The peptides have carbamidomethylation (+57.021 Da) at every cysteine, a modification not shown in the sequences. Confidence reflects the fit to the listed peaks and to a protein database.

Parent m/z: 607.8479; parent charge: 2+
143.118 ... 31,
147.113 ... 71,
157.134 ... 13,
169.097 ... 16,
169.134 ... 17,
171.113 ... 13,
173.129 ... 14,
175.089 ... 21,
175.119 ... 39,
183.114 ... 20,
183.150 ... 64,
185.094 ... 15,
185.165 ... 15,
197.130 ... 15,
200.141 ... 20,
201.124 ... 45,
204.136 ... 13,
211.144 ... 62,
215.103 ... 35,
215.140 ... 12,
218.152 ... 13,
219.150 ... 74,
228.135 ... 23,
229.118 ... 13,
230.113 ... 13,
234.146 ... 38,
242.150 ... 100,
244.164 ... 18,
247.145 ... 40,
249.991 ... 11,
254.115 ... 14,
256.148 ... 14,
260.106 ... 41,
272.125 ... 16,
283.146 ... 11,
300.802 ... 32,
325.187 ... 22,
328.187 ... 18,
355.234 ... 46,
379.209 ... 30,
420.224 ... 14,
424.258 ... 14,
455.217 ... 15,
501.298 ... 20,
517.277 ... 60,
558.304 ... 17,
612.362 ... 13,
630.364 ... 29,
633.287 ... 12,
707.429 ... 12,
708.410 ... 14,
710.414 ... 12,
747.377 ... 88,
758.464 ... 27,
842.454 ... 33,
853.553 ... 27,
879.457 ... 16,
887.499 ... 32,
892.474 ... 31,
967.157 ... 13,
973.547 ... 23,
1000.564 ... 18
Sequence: VDIEKLPWSK
How sure: very likely, 90%
Modifications: none; Formula: C57H91N13O16; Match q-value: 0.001; Protein: Glycogen phosphorylase, liver form (Pygl, P09811); Cleavage: one end was not made by the enzyme; Residues the ladder does not order: none
Annotation:
- 147.113: y1
- 234.146: y2
- 420.224: y3
- 517.277: y4
- 630.364: y5
- 758.464: y6
- 887.499: y7
- 558.304: y9²⁺
- 215.103: b2
- 328.187: b3

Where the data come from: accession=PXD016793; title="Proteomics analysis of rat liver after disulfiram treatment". The sample was taken from Rattus norvegicus. Sample conditions: strain: Sprague-Dawley; material: liver; treatment: disulfiram; dose: 100 mg/kg body weight; medium: standard diet; time: 12 weeks. Protein cleavage by trypsin. Peptides were fragmented with HCD and the spectra were recorded on Q Exactive.